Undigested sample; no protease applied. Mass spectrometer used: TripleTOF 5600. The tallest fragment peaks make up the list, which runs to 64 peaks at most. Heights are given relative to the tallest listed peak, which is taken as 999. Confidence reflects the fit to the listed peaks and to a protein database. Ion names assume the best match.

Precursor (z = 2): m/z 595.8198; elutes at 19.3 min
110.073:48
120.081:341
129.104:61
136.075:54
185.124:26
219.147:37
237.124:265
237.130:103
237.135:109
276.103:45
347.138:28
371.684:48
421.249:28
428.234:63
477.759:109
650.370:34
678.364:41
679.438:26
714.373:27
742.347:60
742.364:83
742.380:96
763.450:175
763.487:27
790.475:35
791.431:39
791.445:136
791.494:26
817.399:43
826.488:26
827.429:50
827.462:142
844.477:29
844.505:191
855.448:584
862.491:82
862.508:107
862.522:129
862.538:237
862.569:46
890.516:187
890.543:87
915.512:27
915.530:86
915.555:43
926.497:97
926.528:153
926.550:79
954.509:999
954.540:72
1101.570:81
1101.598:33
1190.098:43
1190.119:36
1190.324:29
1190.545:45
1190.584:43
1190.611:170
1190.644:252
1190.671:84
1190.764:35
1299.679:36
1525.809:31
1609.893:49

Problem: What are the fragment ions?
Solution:
237.124	y2 +FA
844.505	y8
915.530	y9 +A
276.103	b2 +M(ox)Q
347.138	b3 +A
742.364	b7
371.684	b7^2
855.448	b8 +L
428.234	b8^2
954.509	b9 +V
477.759	b9^2
1101.598	b10 +F
827.462	y8-NH3
678.364	b7-CH4SO
791.445	b8-CH4SO
890.516	b9-CH4SO
714.373	a7
926.528	a9
120.081	Imm-F

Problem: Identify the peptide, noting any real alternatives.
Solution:
* M(ox)QAPRAALVFA (prob. 99%)

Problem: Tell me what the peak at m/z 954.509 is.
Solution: m/z 954.509 represents b9, namely the first 9 residues (MQAPRAALV), charge 1+.

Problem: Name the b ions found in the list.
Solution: b2, b3, b7, b8, b9 and b10.

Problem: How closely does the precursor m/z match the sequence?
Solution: Computed m/z 595.8212, giving -2.3 ppm error.

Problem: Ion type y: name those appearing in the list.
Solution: y2, y8 and y9.